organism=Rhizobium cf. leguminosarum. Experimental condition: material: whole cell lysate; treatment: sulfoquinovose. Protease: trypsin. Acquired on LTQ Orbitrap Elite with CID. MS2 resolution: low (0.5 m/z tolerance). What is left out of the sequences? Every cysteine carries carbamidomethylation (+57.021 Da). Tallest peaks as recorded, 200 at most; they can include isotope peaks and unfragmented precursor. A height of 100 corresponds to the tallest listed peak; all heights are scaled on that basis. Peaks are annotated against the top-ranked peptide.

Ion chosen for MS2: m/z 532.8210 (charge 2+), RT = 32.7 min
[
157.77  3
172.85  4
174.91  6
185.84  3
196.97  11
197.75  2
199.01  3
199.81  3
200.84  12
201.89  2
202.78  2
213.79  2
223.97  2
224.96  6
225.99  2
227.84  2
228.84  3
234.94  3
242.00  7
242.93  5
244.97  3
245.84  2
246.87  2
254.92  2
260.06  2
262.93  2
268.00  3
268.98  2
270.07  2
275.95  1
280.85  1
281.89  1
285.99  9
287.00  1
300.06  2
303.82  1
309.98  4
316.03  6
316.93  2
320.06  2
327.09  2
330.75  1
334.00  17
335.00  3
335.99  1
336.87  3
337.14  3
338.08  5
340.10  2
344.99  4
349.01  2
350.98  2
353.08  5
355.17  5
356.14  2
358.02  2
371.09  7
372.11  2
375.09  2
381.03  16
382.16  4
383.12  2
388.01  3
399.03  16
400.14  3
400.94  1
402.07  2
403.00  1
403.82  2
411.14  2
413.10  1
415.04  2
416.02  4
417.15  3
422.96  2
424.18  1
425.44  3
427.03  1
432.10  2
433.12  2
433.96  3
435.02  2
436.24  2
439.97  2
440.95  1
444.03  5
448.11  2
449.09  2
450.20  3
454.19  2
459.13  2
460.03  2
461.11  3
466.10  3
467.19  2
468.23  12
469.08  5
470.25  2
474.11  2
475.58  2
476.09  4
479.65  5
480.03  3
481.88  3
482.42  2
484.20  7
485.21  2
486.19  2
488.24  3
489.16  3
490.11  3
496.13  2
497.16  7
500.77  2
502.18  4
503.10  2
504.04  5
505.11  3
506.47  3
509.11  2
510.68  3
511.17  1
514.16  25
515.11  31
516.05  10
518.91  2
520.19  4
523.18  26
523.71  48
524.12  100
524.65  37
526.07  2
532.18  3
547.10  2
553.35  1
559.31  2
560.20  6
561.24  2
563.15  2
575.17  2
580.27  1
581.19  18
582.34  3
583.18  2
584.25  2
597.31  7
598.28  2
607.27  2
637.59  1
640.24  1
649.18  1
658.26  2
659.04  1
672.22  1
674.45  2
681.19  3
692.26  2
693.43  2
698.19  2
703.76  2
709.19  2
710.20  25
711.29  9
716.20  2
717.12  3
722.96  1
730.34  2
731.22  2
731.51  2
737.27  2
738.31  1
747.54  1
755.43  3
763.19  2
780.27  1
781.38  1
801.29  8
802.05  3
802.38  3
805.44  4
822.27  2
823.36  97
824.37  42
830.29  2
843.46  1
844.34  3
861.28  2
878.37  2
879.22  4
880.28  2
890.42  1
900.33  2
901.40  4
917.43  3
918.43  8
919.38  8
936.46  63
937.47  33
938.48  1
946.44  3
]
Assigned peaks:
| m/z | ion |
|---|---|
| 468.23 | y4 |
| 581.19 | y5 |
| 710.20 | y6 |
| 823.36 | y7 |
| 936.46 | y8 |
| 355.17 | b3 |
| 484.20 | b4 |
| 597.31 | b5 |
| 755.43 | b7 |
| 918.43 | b8 |
| 450.20 | y4-H2O |
| 692.26 | y6-H2O |
| 337.14 | b3-H2O |
| 901.40 | b8-NH3 |
| 524.12 | precursor-H2O^2+ |
| 485.21 | b4 isotope |
| 582.34 | y5 isotope |
| 598.28 | b5 isotope |
| 711.29 | y6 isotope |
| 824.37 | y7 isotope |
| 937.47 | y8 isotope |
Peptide: KIIEIGTYK
Certainty: near certain
Formula: C50H85N11O14; Monoisotopic mass: 1063.6277 Da; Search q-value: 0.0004; Neutral mass: 1063.627 Da